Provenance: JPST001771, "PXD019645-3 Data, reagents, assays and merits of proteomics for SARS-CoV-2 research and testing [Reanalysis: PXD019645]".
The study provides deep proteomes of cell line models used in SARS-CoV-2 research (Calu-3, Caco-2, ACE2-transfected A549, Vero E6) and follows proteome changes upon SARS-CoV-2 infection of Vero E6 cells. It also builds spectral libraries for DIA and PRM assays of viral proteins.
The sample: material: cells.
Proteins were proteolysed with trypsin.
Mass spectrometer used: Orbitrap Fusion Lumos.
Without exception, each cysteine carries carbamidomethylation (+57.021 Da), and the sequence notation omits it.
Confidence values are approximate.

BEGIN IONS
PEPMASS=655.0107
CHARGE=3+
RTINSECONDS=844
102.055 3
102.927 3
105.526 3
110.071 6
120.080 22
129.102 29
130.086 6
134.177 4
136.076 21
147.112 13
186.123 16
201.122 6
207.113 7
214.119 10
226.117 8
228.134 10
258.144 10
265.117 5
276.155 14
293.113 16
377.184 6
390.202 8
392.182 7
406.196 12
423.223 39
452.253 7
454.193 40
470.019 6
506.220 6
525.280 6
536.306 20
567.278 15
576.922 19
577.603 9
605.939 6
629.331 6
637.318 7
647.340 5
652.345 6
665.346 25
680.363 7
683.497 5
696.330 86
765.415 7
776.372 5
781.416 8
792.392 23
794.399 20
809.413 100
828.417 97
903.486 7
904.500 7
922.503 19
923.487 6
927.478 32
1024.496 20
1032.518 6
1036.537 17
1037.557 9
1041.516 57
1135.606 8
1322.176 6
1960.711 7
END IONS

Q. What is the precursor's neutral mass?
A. Mass (neutral) 1962.010 Da, computed as (m/z − 1.00728) × 3.

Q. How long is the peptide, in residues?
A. 17 amino acid residues.

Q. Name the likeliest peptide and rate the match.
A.
  KNPPSGDLLNVYELFEK (confidence 99%)

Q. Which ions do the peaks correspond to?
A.
102.055  immonium E
120.080  immonium F
129.102  y1-H2O
130.086  y1-NH3
136.076  immonium Y
147.112  y1
186.123  int(NV-CO)
214.119  int(NV)
226.117  b2-NH3
228.134  int(LN)
258.144  y2-H2O
265.117  int(YE-CO)
276.155  y2
293.113  int(YE)
377.184  int(NVY)
390.202  int(ELF)
392.182  int(VYE)
406.196  y3-NH3
423.223  y3
454.193  int(PPSGD)
506.220  int(NVYE)
536.306  y4
567.278  int(PPSGDL)
647.340  y5-H2O
665.346  y5
696.330  b7
781.416  a8
792.392  b8-NH3
809.413  b8
828.417  y6
922.503  b9
927.478  y7
1024.496  y8-NH3
1036.537  b10
1041.516  y8
1135.606  b11

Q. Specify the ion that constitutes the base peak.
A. The signal at m/z 809.413 is annotated b8: the first 8 residues (KNPPSGDL), charge 1+.

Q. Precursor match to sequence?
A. Theoretical m/z = 655.0106, thus error = +0.2 ppm.

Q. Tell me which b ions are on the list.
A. b7, b8, b9, b10 and b11.